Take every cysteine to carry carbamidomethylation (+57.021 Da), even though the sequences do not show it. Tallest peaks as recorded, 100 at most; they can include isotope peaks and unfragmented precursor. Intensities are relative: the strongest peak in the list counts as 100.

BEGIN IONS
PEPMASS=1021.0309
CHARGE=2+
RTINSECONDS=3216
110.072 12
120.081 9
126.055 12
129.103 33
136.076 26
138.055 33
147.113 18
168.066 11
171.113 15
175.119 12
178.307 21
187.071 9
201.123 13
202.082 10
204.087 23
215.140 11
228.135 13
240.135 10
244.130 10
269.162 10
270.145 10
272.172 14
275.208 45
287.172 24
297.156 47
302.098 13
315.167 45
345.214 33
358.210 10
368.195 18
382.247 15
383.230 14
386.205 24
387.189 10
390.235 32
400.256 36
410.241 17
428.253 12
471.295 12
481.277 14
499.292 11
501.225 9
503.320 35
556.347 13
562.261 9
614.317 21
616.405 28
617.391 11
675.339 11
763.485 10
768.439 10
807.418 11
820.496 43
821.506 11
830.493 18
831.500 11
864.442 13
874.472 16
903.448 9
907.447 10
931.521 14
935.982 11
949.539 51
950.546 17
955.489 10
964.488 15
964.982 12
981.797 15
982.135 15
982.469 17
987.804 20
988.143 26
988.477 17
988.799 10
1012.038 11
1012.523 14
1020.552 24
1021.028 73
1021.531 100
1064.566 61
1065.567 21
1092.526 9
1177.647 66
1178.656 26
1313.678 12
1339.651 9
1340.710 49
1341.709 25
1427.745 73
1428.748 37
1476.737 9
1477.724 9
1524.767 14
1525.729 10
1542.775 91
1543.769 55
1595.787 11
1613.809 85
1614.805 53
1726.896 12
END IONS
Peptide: LGGSLADSYLDEGFLLDKK, probability 99%
Modifications: none
Mass error: +2.8 ppm
Explained intensity: 71%
Cleavages seen: 17 of 18
Measured neutral mass: 2040.047 Da
Fragment matches: 120.08 (Imm-F) | 129.10 (y(1)-H2O) | 136.08 (Imm-Y) | 147.11 (y(1)) | 171.11 (b(2)) | 187.07 (int AD) | 201.12 (int SL) | 202.08 (int GGS) | 228.14 (b(3)) | 244.13 (int DK) | 275.21 (y(2)) | 287.17 (a(4)) | 297.16 (b(4)-H2O) | 302.10 (int DEG) | 315.17 (b(4)) | 387.19 (int SLAD) | 390.24 (y(3)) | 400.26 (a(5)) | 410.24 (b(5)-H2O) | 428.25 (b(5)) | 471.30 (a(6)) | 481.28 (b(6)-H2O) | 499.29 (b(6)) | 503.32 (y(4)) | 614.32 (b(7)) | 616.41 (y(5)) | 820.50 (y(7)) | 821.51 (y(7) 13C) | 931.52 (y(8)-H2O) | 935.98 (y(17)^2+) | 949.54 (y(8)) | 950.55 (y(8) 13C) | 955.49 (y(18)-H2O^2+) | 964.49 (y(18)^2+) | 964.98 (y(18)^2+ 13C) | 1012.52 (p-NH3^2+) | 1021.03 (p^2+) | 1021.53 (p^2+ 13C) | 1064.57 (y(9)) | 1065.57 (y(9) 13C) | 1092.53 (b(11)) | 1177.65 (y(10)) | 1178.66 (y(10) 13C) | 1340.71 (y(11)) | 1341.71 (y(11) 13C) | 1427.75 (y(12)) | 1428.75 (y(12) 13C) | 1524.77 (y(13)-H2O) | 1542.78 (y(13)) | 1543.77 (y(13) 13C) | 1595.79 (y(14)-H2O) | 1613.81 (y(14)) | 1614.81 (y(14) 13C) | 1726.90 (y(15))

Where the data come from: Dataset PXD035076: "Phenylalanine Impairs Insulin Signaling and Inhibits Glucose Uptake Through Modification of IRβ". The analysed material came from Homo sapiens. FLAG-tagged insulin receptor expressed in HepG2 cells, anti-FLAG magnetic bead pulldown, on-bead trypsin digestion; data-dependent LC-MS/MS on Orbitrap Fusion Lumos with HCD, compared against synthetic standard peptides. Conditions of this sample: strain: HepG2; material: cells; genotype: ectopic expression of FLAG-tagged insulin receptor; extract: anti-FLAG immunoprecipitation of insulin receptor, on-bead trypsin digest. The digesting enzyme was trypsin. The measurements used Orbitrap Fusion Lumos as the mass spectrometer and HCD for fragmentation.